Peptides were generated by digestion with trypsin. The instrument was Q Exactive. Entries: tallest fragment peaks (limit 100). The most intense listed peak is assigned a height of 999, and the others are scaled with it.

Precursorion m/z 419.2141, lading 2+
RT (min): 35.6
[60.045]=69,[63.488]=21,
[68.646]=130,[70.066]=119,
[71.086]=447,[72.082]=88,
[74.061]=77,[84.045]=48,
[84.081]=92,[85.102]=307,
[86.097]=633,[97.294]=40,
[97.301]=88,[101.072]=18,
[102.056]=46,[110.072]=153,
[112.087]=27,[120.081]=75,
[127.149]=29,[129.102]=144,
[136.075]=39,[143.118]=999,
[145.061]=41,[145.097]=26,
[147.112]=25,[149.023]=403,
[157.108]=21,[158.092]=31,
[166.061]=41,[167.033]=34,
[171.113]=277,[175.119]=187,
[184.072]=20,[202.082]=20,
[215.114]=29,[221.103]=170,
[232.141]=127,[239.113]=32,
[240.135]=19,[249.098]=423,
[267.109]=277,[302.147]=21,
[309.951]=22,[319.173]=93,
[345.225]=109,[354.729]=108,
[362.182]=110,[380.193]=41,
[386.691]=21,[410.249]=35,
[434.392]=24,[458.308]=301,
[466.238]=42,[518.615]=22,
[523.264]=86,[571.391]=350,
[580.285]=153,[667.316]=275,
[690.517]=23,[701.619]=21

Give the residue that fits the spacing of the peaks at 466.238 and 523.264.
The gap comes to 57.026. The residue that fits is glycine (G), residue mass 57.021.

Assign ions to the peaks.
175.12  y1 +R
319.17  y3 +GS
466.24  y4 +F
523.26  y5 +G
580.29  y6 +G
667.32  y7 +S
171.11  b2 +GL
157.11  y1-18
158.09  y1-17
302.15  y3-17
240.14  b3-18
143.12  a2
184.07  internal-SGG-18
202.08  internal-SGG
60.05  imm S
86.10  imm L/I
112.09  imm R-17
120.08  imm F

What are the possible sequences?
GLSGGFGSR (prob. 98%)
Likely interfering peptide: EHILLGR (2+, m/z 419.25): y2 232.14, b2 267.11, y3 345.23, b3 380.19, y4 458.31, y5 571.39